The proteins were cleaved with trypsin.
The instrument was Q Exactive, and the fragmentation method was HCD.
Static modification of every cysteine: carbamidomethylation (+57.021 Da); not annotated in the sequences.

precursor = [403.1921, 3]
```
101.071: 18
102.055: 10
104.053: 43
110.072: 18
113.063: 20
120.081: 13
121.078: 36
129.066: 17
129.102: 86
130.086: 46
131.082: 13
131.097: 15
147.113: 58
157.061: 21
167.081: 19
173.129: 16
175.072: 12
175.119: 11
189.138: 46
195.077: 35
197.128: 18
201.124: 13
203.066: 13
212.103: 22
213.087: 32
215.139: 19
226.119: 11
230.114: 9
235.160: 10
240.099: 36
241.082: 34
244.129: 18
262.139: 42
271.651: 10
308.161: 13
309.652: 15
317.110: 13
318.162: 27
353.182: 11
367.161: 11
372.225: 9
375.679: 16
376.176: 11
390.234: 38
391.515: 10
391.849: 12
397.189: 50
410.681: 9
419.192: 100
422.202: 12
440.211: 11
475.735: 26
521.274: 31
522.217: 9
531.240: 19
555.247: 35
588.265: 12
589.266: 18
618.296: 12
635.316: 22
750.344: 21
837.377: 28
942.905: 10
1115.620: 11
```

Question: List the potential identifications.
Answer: QELSDNMKDK (confidence 99%)

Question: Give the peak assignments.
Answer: 101.071 a1 | 102.055 imm(E) | 104.053 imm(M) | 129.102 y1-H2O | 130.086 y1-NH3 | 147.113 y1 | 173.129 int. LS-CO | 175.072 int. SD-CO | 201.124 int. LS | 203.066 int. SD | 230.114 a2 | 240.099 b2-H2O | 241.082 b2-NH3 | 244.129 y2-H2O | 262.139 y2 | 309.652 y5-NH3(2+) | 317.110 int. SDN | 318.162 y5(2+) | 353.182 b3-H2O | 367.161 y6-NH3(2+) | 372.225 y3-H2O | 375.679 y6(2+) | 390.234 y3 | 397.189 parent-H2O(3+) | 410.681 y7-NH3(2+) | 419.192 y7(2+) | 440.211 b4-H2O | 475.735 y8(2+) | 521.274 y4 | 555.247 b5-H2O | 618.296 y5-NH3 | 635.316 y5 | 750.344 y6 | 837.377 y7

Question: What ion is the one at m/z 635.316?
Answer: It is y5 at m/z 635.316: the last 5 residues (NMKDK), charge 1+.

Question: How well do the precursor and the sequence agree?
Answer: theoretical_mz=403.1923; error=-0.5 ppm.